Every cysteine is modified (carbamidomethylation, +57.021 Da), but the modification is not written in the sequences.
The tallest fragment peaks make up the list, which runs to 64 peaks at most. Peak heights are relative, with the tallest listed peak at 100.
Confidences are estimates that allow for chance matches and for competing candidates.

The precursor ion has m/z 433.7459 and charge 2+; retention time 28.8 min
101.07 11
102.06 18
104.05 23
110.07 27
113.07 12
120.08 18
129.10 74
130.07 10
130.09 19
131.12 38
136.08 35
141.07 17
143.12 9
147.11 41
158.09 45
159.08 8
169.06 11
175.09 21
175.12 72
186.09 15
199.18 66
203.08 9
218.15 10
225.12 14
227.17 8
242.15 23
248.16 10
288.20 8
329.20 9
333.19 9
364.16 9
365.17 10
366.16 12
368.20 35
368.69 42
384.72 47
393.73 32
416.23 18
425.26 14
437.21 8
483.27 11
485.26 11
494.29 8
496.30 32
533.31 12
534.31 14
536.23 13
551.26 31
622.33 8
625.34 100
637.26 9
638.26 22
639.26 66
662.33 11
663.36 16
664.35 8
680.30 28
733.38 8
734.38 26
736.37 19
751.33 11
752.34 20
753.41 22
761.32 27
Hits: {"LQEAHLR": "99%"}
PTMs: none
Elemental formula: C37H63N13O11
Intensity explained: 33%
Bond coverage: 6 of 6
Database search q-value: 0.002
Measured neutral mass: 865.477 Da
Marked peaks:
  175.12 y1
  288.20 y2
  425.26 y3
  496.30 y4
  625.34 y5
  753.41 y6
  242.15 b2
  158.09 y1-NH3
  736.37 y6-NH3
  368.20 y6-H2O++
  368.69 y6-NH3++
  225.12 b2-NH3
  101.07 imm. Q
  102.06 imm. E
  110.07 imm. H

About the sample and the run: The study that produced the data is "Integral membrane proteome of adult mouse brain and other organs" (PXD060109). The sample was sourced from Mus musculus. Experimental condition: genotype: wild type; material: forebrain; extract: integral membrane fraction (carbonate-extracted); time: adult. Protein digestion was performed with trypsin.